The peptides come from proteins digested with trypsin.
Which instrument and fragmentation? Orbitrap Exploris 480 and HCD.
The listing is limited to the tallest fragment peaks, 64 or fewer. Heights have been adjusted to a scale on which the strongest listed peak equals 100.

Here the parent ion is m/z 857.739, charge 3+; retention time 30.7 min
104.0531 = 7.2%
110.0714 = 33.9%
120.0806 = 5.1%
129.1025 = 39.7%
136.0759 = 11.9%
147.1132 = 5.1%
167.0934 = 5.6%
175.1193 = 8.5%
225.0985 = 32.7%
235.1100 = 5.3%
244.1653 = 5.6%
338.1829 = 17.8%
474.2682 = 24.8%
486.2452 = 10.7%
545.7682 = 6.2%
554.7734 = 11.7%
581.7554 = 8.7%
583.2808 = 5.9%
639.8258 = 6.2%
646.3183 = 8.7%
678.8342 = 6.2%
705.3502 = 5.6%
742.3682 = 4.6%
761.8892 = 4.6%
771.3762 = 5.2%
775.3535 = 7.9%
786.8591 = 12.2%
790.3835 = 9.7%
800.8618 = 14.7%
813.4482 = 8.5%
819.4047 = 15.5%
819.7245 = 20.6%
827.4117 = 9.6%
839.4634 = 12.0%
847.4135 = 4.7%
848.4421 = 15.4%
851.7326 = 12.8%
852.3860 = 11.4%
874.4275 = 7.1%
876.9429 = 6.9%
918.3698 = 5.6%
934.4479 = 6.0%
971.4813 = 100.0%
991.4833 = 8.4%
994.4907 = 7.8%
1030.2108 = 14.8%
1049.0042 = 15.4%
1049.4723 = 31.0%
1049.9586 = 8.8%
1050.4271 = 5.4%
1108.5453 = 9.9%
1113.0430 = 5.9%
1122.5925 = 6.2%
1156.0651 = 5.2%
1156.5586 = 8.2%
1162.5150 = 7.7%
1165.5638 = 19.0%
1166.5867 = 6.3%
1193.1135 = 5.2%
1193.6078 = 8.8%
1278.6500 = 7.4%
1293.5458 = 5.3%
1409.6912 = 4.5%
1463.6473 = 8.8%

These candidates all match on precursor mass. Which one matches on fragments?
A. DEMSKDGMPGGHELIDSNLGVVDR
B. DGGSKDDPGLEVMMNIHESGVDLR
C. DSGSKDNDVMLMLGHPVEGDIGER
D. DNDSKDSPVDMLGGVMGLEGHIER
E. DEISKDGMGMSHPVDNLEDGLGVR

Final answer: C, DSGSKDNDVMLMLGHPVEGDIGER.

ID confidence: confident
Peak labels:
- y9+, 971.4813
- H immonium, 110.0714
- b20++, 1049.4723
- y4+, 474.2682
- y11+, 1165.5638
- y19++, 1049.0042
- b15++, 800.8618
- precursor-H2O+++, 851.7326
- y10++, 554.7734
- y9++, 486.2452
- y10+, 1108.5453
- y22+++, 790.3835
- y15++, 827.4117
- b14+, 1463.6473
- b11++, 581.7554
- y6+, 646.3183
- y1+, 175.1193
- y18++, 991.4833
- y21++, 1156.5586
- y7+, 775.3535
- b11+, 1162.5150
- y12+, 1278.6500
- M immonium, 104.0531
- y8+, 874.4275
- y16++, 876.9429
- y10-H2O++, 545.7682
- y12++, 639.8258
- y17++, 934.4479
- y20++, 1113.0430
- y11++, 583.2808
- y13++, 705.3502
- b9+, 918.3698
- b12+, 1293.5458
- y21+++, 771.3762
- y14++, 761.8892
- y13+, 1409.6912